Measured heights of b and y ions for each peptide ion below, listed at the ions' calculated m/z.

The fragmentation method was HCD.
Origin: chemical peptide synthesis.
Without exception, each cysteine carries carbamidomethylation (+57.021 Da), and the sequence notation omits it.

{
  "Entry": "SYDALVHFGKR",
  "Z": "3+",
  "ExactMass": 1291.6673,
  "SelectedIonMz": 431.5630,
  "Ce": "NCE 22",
  "ions": [[175.119, 171, "y1"], [251.103, 1356, "b2"], [254.156, 23, "y4^2+"], [303.214, 16, "y2"], [322.685, 358, "y5^2+"], [360.235, 118, "y3"], [366.130, 337, "b3"], [372.219, 445, "y6^2+"], [393.693, 21, "b7^2+"], [428.761, 684, "y7^2+"], [437.167, 53, "b4"], [464.280, 1614, "y8^2+"], [495.738, 4, "b9^2+"], [507.304, 247, "y4"], [521.793, 9999, "y9^2+"], [550.251, 21, "b5"], [603.325, 669, "y10^2+"], [644.363, 323, "y5"], [743.431, 134, "y6"], [786.378, 5, "b7"], [856.515, 21, "y7"]]
}

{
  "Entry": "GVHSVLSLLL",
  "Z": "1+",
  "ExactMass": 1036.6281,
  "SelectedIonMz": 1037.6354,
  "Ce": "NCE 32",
  "ions": [[294.156, 7592, "b3"], [381.188, 6996, "b4"], [480.257, 8822, "b5"], [593.341, 9999, "b6"], [680.373, 7450, "b7"], [793.457, 6415, "b8"]]
}

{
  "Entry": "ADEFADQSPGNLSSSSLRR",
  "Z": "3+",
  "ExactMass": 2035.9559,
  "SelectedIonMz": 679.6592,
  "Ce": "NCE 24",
  "ions": [[175.119, 82, "y1"], [187.071, 1953, "b2"], [316.114, 2656, "b3"], [353.204, 40, "y6^2+"], [396.720, 124, "y7^2+"], [453.262, 66, "y8^2+"], [463.182, 1225, "b4"], [510.283, 42, "y9^2+"], [534.219, 801, "b5"], [538.794, 96, "y10^2+"], [587.320, 3249, "y11^2+"], [630.836, 4426, "y12^2+"], [649.246, 361, "b6"], [694.866, 3601, "y13^2+"], [752.379, 7587, "y14^2+"], [777.305, 252, "b7"], [787.898, 9999, "y15^2+"], [861.432, 4467, "y16^2+"], [864.337, 193, "b8"], [925.953, 1059, "y17^2+"], [983.467, 242, "y18^2+"]]
}

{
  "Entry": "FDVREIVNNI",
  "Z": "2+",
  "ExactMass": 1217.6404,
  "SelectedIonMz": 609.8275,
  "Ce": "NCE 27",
  "ions": [[132.102, 917, "y1"], [246.145, 2746, "y2"], [263.103, 1402, "b2"], [360.188, 1614, "y3"], [380.703, 943, "b6^2+"], [430.237, 563, "b7^2+"], [459.256, 385, "y4"], [487.259, 1800, "b8^2+"], [518.272, 693, "b4"], [544.280, 1460, "b9^2+"], [647.315, 949, "b5"], [760.399, 6669, "b6"], [859.467, 9999, "b7"], [956.552, 759, "y8"], [973.510, 8236, "b8"], [1087.553, 3835, "b9"]]
}

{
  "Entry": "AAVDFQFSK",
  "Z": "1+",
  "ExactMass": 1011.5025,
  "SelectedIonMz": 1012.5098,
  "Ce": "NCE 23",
  "ions": [[242.150, 509, "b3"], [357.177, 1169, "b4"], [381.213, 2915, "y3"], [504.245, 2761, "b5"], [509.272, 3261, "y4"], [632.304, 4804, "b6"], [656.340, 9999, "y5"], [771.367, 4001, "y6"], [779.372, 7079, "b7"], [866.404, 2248, "b8"], [870.436, 1719, "y7"]]
}

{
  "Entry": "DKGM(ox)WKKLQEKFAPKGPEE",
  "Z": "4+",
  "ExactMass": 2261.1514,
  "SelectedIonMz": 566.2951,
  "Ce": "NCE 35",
  "ions": [[148.060, 9999, "y1"], [244.129, 1400, "b2"], [277.103, 269, "y2"], [301.151, 318, "b3"], [328.666, 2795, "y6^2+"], [364.185, 284, "y7^2+"], [374.156, 1525, "y3"], [431.177, 2235, "y4"], [445.731, 346, "b7^2+"], [448.186, 366, "b4"], [458.242, 474, "y12^3+"], [463.583, 1878, "b11^3+"], [500.940, 367, "y13^3+"], [501.766, 382, "y9^2+"], [502.273, 596, "b8^2+"], [512.606, 1269, "b12^3+"], [536.285, 1750, "b13^3+"], [559.272, 1478, "y5"], [566.303, 8691, "b9^2+"], [568.636, 210, "b14^3+"], [605.665, 327, "y15^3+"], [611.334, 461, "b15^3+"], [630.342, 837, "b16^3+"], [630.824, 1214, "b10^2+"], [634.265, 236, "b5"], [656.325, 9633, "y6"], [662.693, 407, "b17^3+"], [673.684, 2298, "y17^3+"], [686.859, 553, "y12^2+"], [694.871, 1193, "b11^2+"], [705.707, 598, "b18^3+"], [716.382, 438, "y18^3+"], [727.362, 3144, "y7"], [750.906, 867, "y13^2+"], [803.924, 727, "b13^2+"], [874.430, 1629, "y8"], [907.994, 233, "y15^2+"], [1002.525, 234, "y9"]]
}

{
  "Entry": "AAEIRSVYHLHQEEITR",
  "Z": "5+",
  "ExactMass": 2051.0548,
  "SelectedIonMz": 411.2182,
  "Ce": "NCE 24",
  "ions": [[143.081, 3547, "b2"], [175.119, 2451, "y1"], [195.129, 473, "y3^2+"], [276.167, 9999, "y2"], [385.208, 1285, "b4"], [388.201, 3174, "y6^2+"], [388.204, 3174, "y9^3+"], [389.251, 9818, "y3"], [426.563, 1066, "b11^3+"], [442.558, 1232, "y10^3+"], [445.740, 347, "b8^2+"], [456.730, 1699, "y7^2+"], [469.249, 1783, "b12^3+"], [504.592, 447, "y12^3+"], [512.264, 2102, "b13^3+"], [513.272, 2632, "y8^2+"], [514.270, 1289, "b9^2+"], [518.293, 7431, "y4"], [555.278, 2881, "b14^3+"], [556.625, 1081, "y13^3+"], [581.802, 4138, "y9^2+"], [594.320, 7045, "y14^3+"], [637.334, 4001, "y15^3+"], [639.341, 499, "b11^2+"], [647.336, 3059, "y5"], [663.333, 2430, "y10^2+"], [767.892, 1229, "b13^2+"], [775.394, 1155, "y6"], [912.453, 456, "y7"]]
}

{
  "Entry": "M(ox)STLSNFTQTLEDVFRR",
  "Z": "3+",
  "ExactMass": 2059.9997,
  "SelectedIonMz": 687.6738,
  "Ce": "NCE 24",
  "ions": [[175.119, 234, "y1"], [235.075, 3425, "b2"], [289.182, 250, "y4^2+"], [336.122, 1122, "b3"], [449.206, 345, "b4"], [518.283, 274, "y8^2+"], [582.312, 366, "y9^2+"], [632.836, 865, "y10^2+"], [706.370, 963, "y11^2+"], [763.392, 3137, "y12^2+"], [806.908, 9999, "y13^2+"], [863.450, 5932, "y14^2+"], [913.973, 6357, "y15^2+"], [957.489, 2315, "y16^2+"]]
}

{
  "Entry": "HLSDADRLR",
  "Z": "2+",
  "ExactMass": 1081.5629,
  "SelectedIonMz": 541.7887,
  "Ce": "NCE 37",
  "ions": [[175.119, 3886, "y1"], [251.150, 9999, "b2"], [288.203, 1494, "y2"], [315.688, 1948, "y5^2+"], [416.717, 1110, "y7^2+"], [444.304, 3320, "y3"], [453.209, 1726, "b4"], [473.259, 1809, "y8^2+"], [559.331, 478, "y4"], [630.368, 1576, "y5"], [639.273, 1272, "b6"], [795.374, 825, "b7"], [832.427, 2907, "y7"], [908.458, 569, "b8"], [945.511, 948, "y8"]]
}

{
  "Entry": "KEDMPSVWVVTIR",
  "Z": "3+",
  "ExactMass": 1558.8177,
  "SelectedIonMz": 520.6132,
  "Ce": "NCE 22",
  "ions": [[175.119, 246, "y1"], [187.090, 763, "b3^2+"], [244.663, 496, "y4^2+"], [288.203, 550, "y2"], [294.197, 959, "y5^2+"], [301.136, 78, "b5^2+"], [344.652, 192, "b6^2+"], [373.172, 71, "b3"], [387.237, 3703, "y6^2+"], [389.251, 3291, "y3"], [394.186, 146, "b7^2+"], [436.771, 248, "y7^2+"], [487.226, 1897, "b8^2+"], [488.319, 9999, "y4"], [504.212, 1105, "b4"], [528.814, 186, "y9^2+"], [536.760, 1120, "b9^2+"], [586.294, 231, "b10^2+"], [587.388, 5737, "y5"], [636.818, 141, "b11^2+"], [688.297, 1861, "b6"], [773.467, 3877, "y6"], [787.365, 7197, "b7"], [872.535, 87, "y7"], [973.445, 2663, "b8"], [1072.513, 630, "b9"]]
}

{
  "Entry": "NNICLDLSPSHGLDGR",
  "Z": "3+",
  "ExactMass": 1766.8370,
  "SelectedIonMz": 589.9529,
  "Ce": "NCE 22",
  "ions": [[175.119, 198, "y1"], [229.093, 3525, "b2"], [232.140, 679, "y2"], [342.177, 2259, "b3"], [371.186, 88, "y7^2+"], [419.712, 987, "y8^2+"], [463.228, 1131, "y9^2+"], [502.208, 350, "b4"], [517.273, 212, "y5"], [519.770, 967, "y10^2+"], [577.283, 2351, "y11^2+"], [615.292, 157, "b5"], [626.293, 70, "b11^2+"], [633.826, 3039, "y12^2+"], [713.841, 9999, "y13^2+"], [730.319, 77, "b6"], [768.859, 83, "b14^2+"], [770.383, 5209, "y14^2+"], [827.404, 319, "y15^2+"], [838.417, 629, "y8"], [925.449, 242, "y9"], [930.435, 90, "b8"], [1038.533, 83, "y10"], [1153.560, 88, "y11"]]
}

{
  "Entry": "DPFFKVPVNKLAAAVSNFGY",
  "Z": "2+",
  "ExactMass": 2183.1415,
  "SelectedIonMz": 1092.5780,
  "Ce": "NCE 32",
  "ions": [[182.081, 654, "y1"], [213.087, 2258, "b2"], [239.103, 608, "y2"], [360.155, 7924, "b3"], [386.171, 1782, "y3"], [507.224, 5214, "b4"], [587.246, 979, "y5"], [635.319, 2445, "b5"], [678.887, 831, "b12^2+"], [714.406, 763, "b13^2+"], [734.387, 9999, "b6"], [749.924, 1117, "b14^2+"], [842.975, 578, "b16^2+"], [930.508, 781, "b8"], [1035.065, 1285, "y19^2+"], [1254.648, 578, "y12"], [1450.769, 2491, "y14"]]
}

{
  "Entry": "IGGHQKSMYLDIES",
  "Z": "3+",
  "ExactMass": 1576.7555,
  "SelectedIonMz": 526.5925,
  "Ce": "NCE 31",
  "ions": [[106.050, 4226, "y1"], [171.113, 199, "b2"], [235.092, 305, "y2"], [365.193, 467, "b4"], [420.213, 185, "b8^2+"], [493.252, 721, "b5"], [501.745, 1344, "b9^2+"], [543.263, 63, "y9^2+"], [558.287, 1468, "b10^2+"], [607.292, 584, "y10^2+"], [615.800, 9999, "b11^2+"], [621.347, 326, "b6"], [672.342, 1452, "b12^2+"], [708.379, 204, "b7"], [736.864, 72, "b13^2+"], [739.351, 65, "y6"], [839.419, 556, "b8"], [1002.483, 666, "b9"], [1115.567, 316, "b10"], [1230.594, 1318, "b11"]]
}